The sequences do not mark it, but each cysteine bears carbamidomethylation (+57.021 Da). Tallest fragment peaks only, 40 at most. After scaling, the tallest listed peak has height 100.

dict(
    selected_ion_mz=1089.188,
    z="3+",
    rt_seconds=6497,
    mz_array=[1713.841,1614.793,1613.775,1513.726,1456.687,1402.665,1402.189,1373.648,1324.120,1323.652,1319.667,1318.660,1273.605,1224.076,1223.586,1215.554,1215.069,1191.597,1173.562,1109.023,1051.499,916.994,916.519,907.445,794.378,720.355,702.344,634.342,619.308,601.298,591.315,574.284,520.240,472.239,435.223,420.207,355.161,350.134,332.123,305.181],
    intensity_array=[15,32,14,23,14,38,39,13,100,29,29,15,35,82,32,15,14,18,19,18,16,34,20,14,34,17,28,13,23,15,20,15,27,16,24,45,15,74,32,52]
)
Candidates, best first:
- FSDLGVTVTEDDTTAVTGHGAGNLICTLN(deam)GTK - 95%
Mods: deamidation on N29; Chemical formula: C137H221N37O53S; Matched intensity: 76%; Bonds covered: 19 of 31; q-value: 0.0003; From protein: Deacylase (BATR1942_10265, A0ABM5LYL4); Location: 35-66; Precursor neutral mass: 3264.542 Da
Ion assignments: y3 = 305.18; b3-H2O = 332.12; b3 = 350.13; y4 = 420.21; b5 = 520.24; a6 = 591.32; b6-H2O = 601.30; b6 = 619.31; y6 = 634.34; b7-H2O = 702.34; b7 = 720.36; y7 = 794.38; y8 = 907.45; y21²⁺ = 1051.50; y22²⁺ = 1109.02; y23²⁺ = 1173.56; y11 = 1191.60; y24-H2O²⁺ = 1215.07; y24-NH3²⁺ = 1215.55; y24²⁺ = 1224.08; y25²⁺ = 1273.61; y13 = 1319.67; y26²⁺ = 1324.12; y27²⁺ = 1373.65; y28²⁺ = 1402.19; y15 = 1513.73; y16 = 1614.79; y17 = 1713.84

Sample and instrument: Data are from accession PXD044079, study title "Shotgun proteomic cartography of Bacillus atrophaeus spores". organism=Bacillus atrophaeus ATCC 9372. Sample details: strain: ATCC 9372; material: spores; extract: SDS-PAGE single band, trypsin digest. The digestion used trypsin. Note that the instrument was Q Exactive HF.